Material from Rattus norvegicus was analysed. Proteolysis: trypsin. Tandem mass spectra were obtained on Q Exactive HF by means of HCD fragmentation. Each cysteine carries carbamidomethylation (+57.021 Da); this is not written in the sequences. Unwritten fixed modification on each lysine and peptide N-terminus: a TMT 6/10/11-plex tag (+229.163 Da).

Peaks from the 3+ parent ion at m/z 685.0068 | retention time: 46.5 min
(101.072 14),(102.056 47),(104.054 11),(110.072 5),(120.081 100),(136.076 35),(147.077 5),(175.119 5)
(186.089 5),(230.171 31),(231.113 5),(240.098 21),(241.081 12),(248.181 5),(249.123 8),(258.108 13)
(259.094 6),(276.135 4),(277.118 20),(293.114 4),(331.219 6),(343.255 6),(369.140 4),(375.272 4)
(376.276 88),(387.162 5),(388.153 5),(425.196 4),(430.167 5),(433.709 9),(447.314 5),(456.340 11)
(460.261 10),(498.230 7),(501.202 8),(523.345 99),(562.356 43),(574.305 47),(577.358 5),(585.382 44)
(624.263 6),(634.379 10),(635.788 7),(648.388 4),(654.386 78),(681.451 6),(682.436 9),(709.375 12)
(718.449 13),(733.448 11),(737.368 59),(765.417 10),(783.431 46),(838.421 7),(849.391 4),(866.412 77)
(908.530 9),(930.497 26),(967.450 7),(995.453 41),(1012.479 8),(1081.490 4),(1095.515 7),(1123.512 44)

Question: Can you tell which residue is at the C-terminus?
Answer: Lysine, i.e. K.

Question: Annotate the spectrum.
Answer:
376.276 → y1
523.345 → y2
654.386 → y3
783.431 → y4
930.497 → y5
331.219 → b1
460.261 → b2
574.305 → b3
737.368 → b4
866.412 → b5
995.453 → b6
1123.512 → b7
765.417 → y4-H2O
849.391 → b5-NH3
709.375 → a4
838.421 → a5
1095.515 → a7
240.098 → EQ-H2O internal
241.081 → EE-H2O internal
249.123 → FE-CO internal
258.108 → EQ internal
259.094 → EE internal
276.135 → QF internal
277.118 → FE internal
293.114 → YE internal
101.072 → imm Q
102.056 → imm E
104.054 → imm M
120.081 → imm F
136.076 → imm Y
230.171 → cleaved tag

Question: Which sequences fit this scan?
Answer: TENYEEQFEMFK
Estimated confidence: 99%
Further peaks fit a co-eluting peptide: ILEPPEGQDEGVWK/3 at m/z 685.71, with b2 456.340, y2 562.356, b3 585.382, b4 682.436, y4 718.449, b6 908.530